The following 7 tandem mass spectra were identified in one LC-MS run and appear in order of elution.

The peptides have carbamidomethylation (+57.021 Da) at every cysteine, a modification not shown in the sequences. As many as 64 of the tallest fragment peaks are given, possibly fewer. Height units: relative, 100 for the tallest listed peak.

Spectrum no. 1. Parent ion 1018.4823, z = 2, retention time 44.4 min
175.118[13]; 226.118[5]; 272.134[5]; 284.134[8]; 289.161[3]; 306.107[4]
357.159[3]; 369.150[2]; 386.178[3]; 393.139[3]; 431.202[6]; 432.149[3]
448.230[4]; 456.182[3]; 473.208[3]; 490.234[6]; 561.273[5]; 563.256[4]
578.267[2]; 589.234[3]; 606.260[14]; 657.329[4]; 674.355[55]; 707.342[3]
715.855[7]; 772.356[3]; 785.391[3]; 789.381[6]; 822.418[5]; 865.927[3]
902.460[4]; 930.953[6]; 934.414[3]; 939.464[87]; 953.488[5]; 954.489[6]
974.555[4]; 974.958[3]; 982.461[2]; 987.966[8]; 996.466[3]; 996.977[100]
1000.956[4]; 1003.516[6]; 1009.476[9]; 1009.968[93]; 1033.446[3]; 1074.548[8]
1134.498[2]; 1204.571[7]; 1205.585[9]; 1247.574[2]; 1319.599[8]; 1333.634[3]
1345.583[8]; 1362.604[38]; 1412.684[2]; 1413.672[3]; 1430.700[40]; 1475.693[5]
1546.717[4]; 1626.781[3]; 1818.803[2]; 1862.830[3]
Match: [Carbamyl]-DFSGRPQMATLDIASNNR (confidence 99%)
Peak annotations:
175.118[13] y1; 226.118[5] internal PQ; 272.134[5] y2-NH3; 284.134[8] unknown; 289.161[3] y2; 306.107[4] b2
357.159[3] internal PQM; 369.150[2] unknown; 386.178[3] y3-NH3; 393.139[3] b3; 431.202[6] unknown; 432.149[3] b4-H2O
448.230[4] internal FSGR; 456.182[3] unknown; 473.208[3] y4-NH3; 490.234[6] y4; 561.273[5] y5; 563.256[4] unknown
578.267[2] a5; 589.234[3] b5-NH3; 606.260[14] b5; 657.329[4] y6-NH3; 674.355[55] y6; 707.342[3] y13-NH3(2+)
715.855[7] y13(2+); 772.356[3] y7-NH3; 785.391[3] y14-NH3(2+); 789.381[6] y7; 822.418[5] y15(2+); 865.927[3] y16(2+)
902.460[4] y8; 930.953[6] y17-NH3(2+); 934.414[3] unknown; 939.464[87] y17(2+); 953.488[5] unknown; 954.489[6] unknown
974.555[4] unknown; 974.958[3] unknown; 982.461[2] unknown; 987.966[8] unknown; 996.466[3] unknown; 996.977[100] unknown
1000.956[4] unknown; 1003.516[6] y9; 1009.476[9] precursor-H2O(2+); 1009.968[93] precursor-NH3(2+); 1033.446[3] b9; 1074.548[8] y10
1134.498[2] b10; 1204.571[7] unknown; 1205.585[9] y11; 1247.574[2] b11; 1319.599[8] unknown; 1333.634[3] y12
1345.583[8] b12-NH3; 1362.604[38] b12; 1412.684[2] y13-H2O; 1413.672[3] y13-NH3; 1430.700[40] y13; 1475.693[5] b13
1546.717[4] b14; 1626.781[3] y15-NH3; 1818.803[2] unknown; 1862.830[3] unknown

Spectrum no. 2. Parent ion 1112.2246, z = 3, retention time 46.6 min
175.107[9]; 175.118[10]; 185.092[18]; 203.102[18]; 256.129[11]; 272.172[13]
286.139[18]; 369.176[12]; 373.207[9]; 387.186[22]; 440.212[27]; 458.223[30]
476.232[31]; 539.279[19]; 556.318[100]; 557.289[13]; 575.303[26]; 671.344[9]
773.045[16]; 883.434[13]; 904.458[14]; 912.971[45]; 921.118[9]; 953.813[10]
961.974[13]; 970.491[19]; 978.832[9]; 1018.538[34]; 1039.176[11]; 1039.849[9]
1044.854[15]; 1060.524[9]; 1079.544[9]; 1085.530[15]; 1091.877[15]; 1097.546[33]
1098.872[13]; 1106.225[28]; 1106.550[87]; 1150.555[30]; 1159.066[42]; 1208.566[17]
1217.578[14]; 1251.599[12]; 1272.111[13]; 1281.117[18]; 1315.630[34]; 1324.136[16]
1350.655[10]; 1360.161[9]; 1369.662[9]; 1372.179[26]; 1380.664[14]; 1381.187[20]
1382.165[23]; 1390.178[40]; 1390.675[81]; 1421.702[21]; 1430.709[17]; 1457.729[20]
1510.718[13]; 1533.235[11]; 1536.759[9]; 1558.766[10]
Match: TTTTAVISKDFTEDRIWLNGREEDVGQPR (confidence 90%)
Peak annotations:
175.107[9] a2; 175.118[10] y1; 185.092[18] b2-H2O; 203.102[18] b2; 256.129[11] unknown; 272.172[13] y2
286.139[18] b3-H2O; 369.176[12] unknown; 373.207[9] internal TTAV; 387.186[22] b4-H2O; 440.212[27] unknown; 458.223[30] b5-H2O
476.232[31] b5; 539.279[19] unknown; 556.318[100] y5; 557.289[13] b6-H2O; 575.303[26] b6; 671.344[9] y6
773.045[16] unknown; 883.434[13] unknown; 904.458[14] y15-NH3(2+); 912.971[45] y15(2+); 921.118[9] unknown; 953.813[10] unknown
961.974[13] y16-NH3(2+); 970.491[19] y16(2+); 978.832[9] unknown; 1018.538[34] b10; 1039.176[11] unknown; 1039.849[9] unknown
1044.854[15] y27(3+); 1060.524[9] unknown; 1079.544[9] unknown; 1085.530[15] y9; 1091.877[15] unknown; 1097.546[33] unknown
1098.872[13] unknown; 1106.225[28] precursor-H2O(3+); 1106.550[87] precursor-NH3(3+); 1150.555[30] y19-NH3(2+); 1159.066[42] y19(2+); 1208.566[17] unknown
1217.578[14] unknown; 1251.599[12] unknown; 1272.111[13] y21-NH3(2+); 1281.117[18] unknown; 1315.630[34] y22-NH3(2+); 1324.136[16] y22(2+)
1350.655[10] unknown; 1360.161[9] unknown; 1369.662[9] y12; 1372.179[26] y23-NH3(2+); 1380.664[14] y23(2+); 1381.187[20] b24-H2O(2+)
1382.165[23] unknown; 1390.178[40] b24(2+); 1390.675[81] b24(2+) 13C; 1421.702[21] y24-NH3(2+); 1430.709[17] b25-H2O(2+); 1457.729[20] unknown
1510.718[13] b14; 1533.235[11] unknown; 1536.759[9] unknown; 1558.766[10] unknown

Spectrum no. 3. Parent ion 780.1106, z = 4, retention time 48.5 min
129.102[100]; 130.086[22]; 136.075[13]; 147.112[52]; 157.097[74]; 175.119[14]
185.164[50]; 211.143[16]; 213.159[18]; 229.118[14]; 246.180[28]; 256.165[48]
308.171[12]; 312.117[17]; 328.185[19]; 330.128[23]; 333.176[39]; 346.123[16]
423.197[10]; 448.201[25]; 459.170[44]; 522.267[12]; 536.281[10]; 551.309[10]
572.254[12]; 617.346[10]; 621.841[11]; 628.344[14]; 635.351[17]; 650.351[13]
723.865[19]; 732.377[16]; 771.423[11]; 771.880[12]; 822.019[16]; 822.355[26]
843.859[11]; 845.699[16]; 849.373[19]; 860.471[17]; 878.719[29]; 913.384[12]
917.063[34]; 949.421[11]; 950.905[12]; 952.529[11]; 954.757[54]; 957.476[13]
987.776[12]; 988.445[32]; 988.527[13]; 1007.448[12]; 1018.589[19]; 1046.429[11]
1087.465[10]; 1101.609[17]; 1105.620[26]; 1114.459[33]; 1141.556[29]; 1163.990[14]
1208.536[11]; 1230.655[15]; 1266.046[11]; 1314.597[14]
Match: [Carbamyl]-LVLDVAHVHEHCCRGDVLDCLQDGEK (confidence 90%)
Peak annotations:
129.102[100] a1; 130.086[22] y1-NH3; 136.075[13] unknown; 147.112[52] y1; 157.097[74] b1; 175.119[14] unknown
185.164[50] internal VL-CO; 211.143[16] unknown; 213.159[18] internal VL; 229.118[14] internal LD; 246.180[28] unknown; 256.165[48] b2
308.171[12] internal VAH; 312.117[17] unknown; 328.185[19] internal VLD; 330.128[23] unknown; 333.176[39] y3; 346.123[16] unknown
423.197[10] internal DVAH; 448.201[25] y4; 459.170[44] unknown; 522.267[12] unknown; 536.281[10] unknown; 551.309[10] unknown
572.254[12] unknown; 617.346[10] unknown; 621.841[11] unknown; 628.344[14] unknown; 635.351[17] unknown; 650.351[13] unknown
723.865[19] unknown; 732.377[16] unknown; 771.423[11] unknown; 771.880[12] unknown; 822.019[16] y20(3+); 822.355[26] y20(3+) 13C
843.859[11] unknown; 845.699[16] y21(3+); 849.373[19] y7; 860.471[17] unknown; 878.719[29] y22(3+); 913.384[12] unknown
917.063[34] y23(3+); 949.421[11] unknown; 950.905[12] unknown; 952.529[11] unknown; 954.757[54] y24(3+); 957.476[13] unknown
987.776[12] y25(3+); 988.445[32] unknown; 988.527[13] unknown; 1007.448[12] unknown; 1018.589[19] unknown; 1046.429[11] unknown
1087.465[10] unknown; 1101.609[17] unknown; 1105.620[26] unknown; 1114.459[33] y18(2+); 1141.556[29] unknown; 1163.990[14] y19(2+)
1208.536[11] unknown; 1230.655[15] unknown; 1266.046[11] unknown; 1314.597[14] unknown

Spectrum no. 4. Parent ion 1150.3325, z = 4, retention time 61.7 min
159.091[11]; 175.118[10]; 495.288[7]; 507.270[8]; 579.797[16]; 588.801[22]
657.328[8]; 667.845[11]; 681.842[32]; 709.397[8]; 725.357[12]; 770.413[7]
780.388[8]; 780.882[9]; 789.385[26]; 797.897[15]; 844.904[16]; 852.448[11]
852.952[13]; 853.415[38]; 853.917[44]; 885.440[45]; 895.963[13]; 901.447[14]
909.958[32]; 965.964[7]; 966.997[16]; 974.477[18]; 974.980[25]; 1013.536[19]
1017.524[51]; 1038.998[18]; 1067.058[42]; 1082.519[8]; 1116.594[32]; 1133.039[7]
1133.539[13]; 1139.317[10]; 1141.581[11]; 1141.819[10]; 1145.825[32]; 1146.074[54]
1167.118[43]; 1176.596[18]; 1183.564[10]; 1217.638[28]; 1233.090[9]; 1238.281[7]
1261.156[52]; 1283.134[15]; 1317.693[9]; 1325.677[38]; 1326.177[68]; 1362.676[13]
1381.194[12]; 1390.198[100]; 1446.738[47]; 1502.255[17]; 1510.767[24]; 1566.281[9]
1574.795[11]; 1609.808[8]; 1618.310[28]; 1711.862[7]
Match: KNREELDKYWSQQIEESTTVVTTQSAEVGAAETTLTELRR as its M+1 isotope (confidence 90%)
Peak annotations:
159.091[11] Imm-W; 175.118[10] y1; 495.288[7] y8(2+); 507.270[8] b8(2+); 579.797[16] b9-H2O(2+); 588.801[22] b9(2+)
657.328[8] b5; 667.845[11] unknown; 681.842[32] b10(2+); 709.397[8] unknown; 725.357[12] b11(2+); 770.413[7] b6
780.388[8] b12-H2O(2+); 780.882[9] b12-H2O(2+) 13C; 789.385[26] b12(2+); 797.897[15] unknown; 844.904[16] b13-NH3(2+); 852.448[11] y16(2+)
852.952[13] y16(2+) 13C; 853.415[38] b13(2+); 853.917[44] b13(2+) 13C; 885.440[45] b7; 895.963[13] unknown; 901.447[14] b14-NH3(2+)
909.958[32] b14(2+); 965.964[7] b15-NH3(2+); 966.997[16] y18(2+); 974.477[18] b15(2+); 974.980[25] b15(2+) 13C; 1013.536[19] b8
1017.524[51] y19(2+); 1038.998[18] b16(2+); 1067.058[42] y20(2+); 1082.519[8] b17(2+); 1116.594[32] y21(2+); 1133.039[7] b18(2+)
1133.539[13] b18(2+) 13C; 1139.317[10] unknown; 1141.581[11] unknown; 1141.819[10] unknown; 1145.825[32] precursor-NH3(4+); 1146.074[54] precursor-NH3(4+) 13C
1167.118[43] y22(2+); 1176.596[18] b9; 1183.564[10] b19(2+); 1217.638[28] y23(2+); 1233.090[9] b20(2+); 1238.281[7] y33(3+)
1261.156[52] y24(2+); 1283.134[15] unknown; 1317.693[9] unknown; 1325.677[38] y25(2+); 1326.177[68] y25(2+) 13C; 1362.676[13] b10
1381.194[12] y26-H2O(2+); 1390.198[100] y26(2+); 1446.738[47] y27(2+); 1502.255[17] y28-NH3(2+); 1510.767[24] y28(2+); 1566.281[9] y29-NH3(2+)
1574.795[11] y29(2+); 1609.808[8] y30-NH3(2+); 1618.310[28] y30(2+); 1711.862[7] unknown

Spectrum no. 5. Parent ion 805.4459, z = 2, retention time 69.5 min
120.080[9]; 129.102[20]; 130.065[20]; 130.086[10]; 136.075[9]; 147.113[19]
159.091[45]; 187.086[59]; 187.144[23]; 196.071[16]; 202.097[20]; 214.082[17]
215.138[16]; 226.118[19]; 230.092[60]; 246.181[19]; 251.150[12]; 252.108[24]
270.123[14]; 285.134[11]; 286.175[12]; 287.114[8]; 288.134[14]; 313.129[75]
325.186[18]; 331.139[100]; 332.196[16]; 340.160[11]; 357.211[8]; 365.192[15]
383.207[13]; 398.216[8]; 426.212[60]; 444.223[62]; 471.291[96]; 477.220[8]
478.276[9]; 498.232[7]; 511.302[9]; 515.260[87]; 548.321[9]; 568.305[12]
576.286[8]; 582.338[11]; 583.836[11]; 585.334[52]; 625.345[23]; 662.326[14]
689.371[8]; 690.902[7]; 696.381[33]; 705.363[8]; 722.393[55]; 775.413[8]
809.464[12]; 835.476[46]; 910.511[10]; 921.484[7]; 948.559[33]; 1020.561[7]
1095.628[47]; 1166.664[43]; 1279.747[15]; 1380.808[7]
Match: [Carbamyl]-WTLAFLLHNPQVK (confidence 99%)
Peak annotations:
120.080[9] Imm-F; 129.102[20] y1-H2O; 130.065[20] unknown; 130.086[10] y1-NH3; 136.075[9] unknown; 147.113[19] y1
159.091[45] Imm-W; 187.086[59] unknown; 187.144[23] internal TL-CO; 196.071[16] unknown; 202.097[20] a1; 214.082[17] unknown
215.138[16] internal TL; 226.118[19] internal PQ; 230.092[60] b1; 246.181[19] y2; 251.150[12] internal LH; 252.108[24] internal HN
270.123[14] unknown; 285.134[11] unknown; 286.175[12] internal TLA; 287.114[8] unknown; 288.134[14] unknown; 313.129[75] b2-H2O
325.186[18] internal PQV; 331.139[100] b2; 332.196[16] internal LAF; 340.160[11] internal NPQ; 357.211[8] y3-NH3; 365.192[15] internal LHN
383.207[13] unknown; 398.216[8] unknown; 426.212[60] b3-H2O; 444.223[62] b3; 471.291[96] y4; 477.220[8] internal HNPQ
478.276[9] internal LLHN; 498.232[7] unknown; 511.302[9] internal FLLH; 515.260[87] b4; 548.321[9] y9(2+); 568.305[12] y5-NH3
576.286[8] unknown; 582.338[11] unknown; 583.836[11] y10(2+); 585.334[52] y5; 625.345[23] unknown; 662.326[14] b5
689.371[8] unknown; 690.902[7] y12(2+); 696.381[33] unknown; 705.363[8] y6-NH3; 722.393[55] y6; 775.413[8] b6
809.464[12] unknown; 835.476[46] y7; 910.511[10] unknown; 921.484[7] unknown; 948.559[33] y8; 1020.561[7] unknown
1095.628[47] y9; 1166.664[43] y10; 1279.747[15] y11; 1380.808[7] y12

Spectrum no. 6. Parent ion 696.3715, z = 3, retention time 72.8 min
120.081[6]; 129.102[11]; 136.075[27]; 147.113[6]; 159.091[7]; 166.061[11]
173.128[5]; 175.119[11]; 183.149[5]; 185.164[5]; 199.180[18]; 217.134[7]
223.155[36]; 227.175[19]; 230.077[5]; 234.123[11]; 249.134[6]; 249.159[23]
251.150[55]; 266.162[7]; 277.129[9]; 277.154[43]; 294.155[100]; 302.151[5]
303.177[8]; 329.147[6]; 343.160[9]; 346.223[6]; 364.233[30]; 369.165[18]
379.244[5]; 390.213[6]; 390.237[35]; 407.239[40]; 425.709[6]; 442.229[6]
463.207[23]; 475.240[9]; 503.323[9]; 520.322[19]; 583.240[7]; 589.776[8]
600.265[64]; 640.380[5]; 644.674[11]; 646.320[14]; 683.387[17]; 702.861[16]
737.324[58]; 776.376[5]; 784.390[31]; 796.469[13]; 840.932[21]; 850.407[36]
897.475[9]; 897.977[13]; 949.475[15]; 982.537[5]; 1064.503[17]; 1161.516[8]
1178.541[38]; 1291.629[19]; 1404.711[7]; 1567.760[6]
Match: [Carbamyl]-LHLIYLINDVLHHCQR (confidence 99%)
Peak annotations:
120.081[6] unknown; 129.102[11] a1; 136.075[27] Imm-Y; 147.113[6] unknown; 159.091[7] unknown; 166.061[11] unknown
173.128[5] unknown; 175.119[11] y1; 183.149[5] unknown; 185.164[5] unknown; 199.180[18] internal LI-CO; 217.134[7] unknown
223.155[36] internal HL-CO; 227.175[19] internal LI; 230.077[5] internal ND; 234.123[11] unknown; 249.134[6] unknown; 249.159[23] internal IY-CO
251.150[55] internal HL; 266.162[7] a2; 277.129[9] unknown; 277.154[43] internal IY; 294.155[100] b2; 302.151[5] unknown
303.177[8] y2; 329.147[6] internal NDV; 343.160[9] internal IND; 346.223[6] unknown; 364.233[30] internal HLI; 369.165[18] y5(2+)
379.244[5] a3; 390.213[6] unknown; 390.237[35] internal LIY; 407.239[40] b3; 425.709[6] y6(2+); 442.229[6] internal INDV
463.207[23] y3; 475.240[9] y7(2+); 503.323[9] internal LIYL; 520.322[19] b4; 583.240[7] y4-NH3; 589.776[8] y9(2+)
600.265[64] y4; 640.380[5] unknown; 644.674[11] unknown; 646.320[14] y10(2+); 683.387[17] b5; 702.861[16] y11(2+)
737.324[58] y5; 776.376[5] unknown; 784.390[31] y12(2+); 796.469[13] b6; 840.932[21] y13(2+); 850.407[36] y6
897.475[9] y14(2+); 897.977[13] y14(2+) 13C; 949.475[15] y7; 982.537[5] unknown; 1064.503[17] y8; 1161.516[8] y9-NH3
1178.541[38] y9; 1291.629[19] y10; 1404.711[7] y11; 1567.760[6] unknown

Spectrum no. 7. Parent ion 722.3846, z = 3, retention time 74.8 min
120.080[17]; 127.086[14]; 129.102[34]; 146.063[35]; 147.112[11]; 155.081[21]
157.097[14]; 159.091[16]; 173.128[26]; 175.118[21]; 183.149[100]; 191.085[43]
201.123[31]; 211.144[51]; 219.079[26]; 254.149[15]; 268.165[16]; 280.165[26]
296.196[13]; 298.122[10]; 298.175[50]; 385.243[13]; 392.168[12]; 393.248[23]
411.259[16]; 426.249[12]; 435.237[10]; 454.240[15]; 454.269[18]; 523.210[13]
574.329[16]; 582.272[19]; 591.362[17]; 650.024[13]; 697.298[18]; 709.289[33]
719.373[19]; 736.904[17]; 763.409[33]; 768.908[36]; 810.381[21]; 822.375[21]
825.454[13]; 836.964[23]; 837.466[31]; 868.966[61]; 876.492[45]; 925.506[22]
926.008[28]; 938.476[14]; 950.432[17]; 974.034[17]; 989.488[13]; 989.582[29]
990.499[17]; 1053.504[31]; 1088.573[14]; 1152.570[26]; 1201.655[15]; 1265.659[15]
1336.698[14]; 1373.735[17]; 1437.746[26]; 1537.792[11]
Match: MSPLSIVTALVDKIDM[Oxidation]CKK (confidence 99%)
Peak annotations:
120.080[17] unknown; 127.086[14] unknown; 129.102[34] y1-H2O; 146.063[35] unknown; 147.112[11] y1; 155.081[21] unknown
157.097[14] unknown; 159.091[16] unknown; 173.128[26] unknown; 175.118[21] unknown; 183.149[100] unknown; 191.085[43] a2
201.123[31] unknown; 211.144[51] unknown; 219.079[26] b2; 254.149[15] unknown; 268.165[16] unknown; 280.165[26] internal SPL-H2O
296.196[13] unknown; 298.122[10] b3-H2O; 298.175[50] internal SPL; 385.243[13] internal IVTA; 392.168[12] unknown; 393.248[23] unknown
411.259[16] internal PLSI; 426.249[12] unknown; 435.237[10] y3; 454.240[15] unknown; 454.269[18] unknown; 523.210[13] unknown
574.329[16] unknown; 582.272[19] y4; 591.362[17] unknown; 650.024[13] unknown; 697.298[18] y5; 709.289[33] unknown
719.373[19] y12(2+); 736.904[17] y13-CH4SO(2+); 763.409[33] unknown; 768.908[36] y13(2+); 810.381[21] y6; 822.375[21] unknown
825.454[13] y14(2+); 836.964[23] y15-CH4SO(2+); 837.466[31] y15-CH4SO(2+) 13C; 868.966[61] y15(2+); 876.492[45] unknown; 925.506[22] y16(2+)
926.008[28] y16(2+) 13C; 938.476[14] y7; 950.432[17] unknown; 974.034[17] y17(2+); 989.488[13] unknown; 989.582[29] unknown
990.499[17] unknown; 1053.504[31] y8; 1088.573[14] y9-CH4SO; 1152.570[26] y9; 1201.655[15] y10-CH4SO; 1265.659[15] y10
1336.698[14] y11; 1373.735[17] y12-CH4SO; 1437.746[26] y12; 1537.792[11] unknown

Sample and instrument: Sampled organism(s): Homo sapiens. Recorded for this sample: clinical group: histologically normal; time: fetal; material: testis; extract: basic reversed-phase peptide fractionation; method: basic reversed-phase fractionation, LTQ Orbitrap Elite; fraction: 04. Cleavage enzyme: trypsin. The technique used to fragment the peptides was HCD.